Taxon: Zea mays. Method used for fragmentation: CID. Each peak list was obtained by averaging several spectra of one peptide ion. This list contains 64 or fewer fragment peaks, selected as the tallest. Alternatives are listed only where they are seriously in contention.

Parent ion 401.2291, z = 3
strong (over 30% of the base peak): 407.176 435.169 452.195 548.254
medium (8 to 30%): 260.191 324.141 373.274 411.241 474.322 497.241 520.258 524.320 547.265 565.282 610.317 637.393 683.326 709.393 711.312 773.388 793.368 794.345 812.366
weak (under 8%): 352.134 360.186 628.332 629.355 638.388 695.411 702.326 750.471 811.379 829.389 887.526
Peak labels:
* 260.191 = y_2+ +IK
* 373.274 = y_3+ +L
* 474.322 = y_4+ +T
* 637.393 = y_5+ +Y
* 750.471 = y_6+ +I
* 887.526 = y_7+ +H
* 452.195 = b_3+ +QWH
* 565.282 = b_4+ +I
* 829.389 = b_6+ +YT
* 435.169 = b_3-NH3+
* 547.265 = b_4-H2O+
* 548.254 = b_4-NH3+
* 711.312 = b_5-NH3+
* 811.379 = b_6-H2O+
* 812.366 = b_6-NH3+
* 324.141 = int(WH)
* 638.388 = y_5+ 13C
Top hit: QWHIYTLIK [99%]
Formula: C59H88N14O13; Matched intensity: 61%; Stretches of unproven order: Q1-W2, I8-K9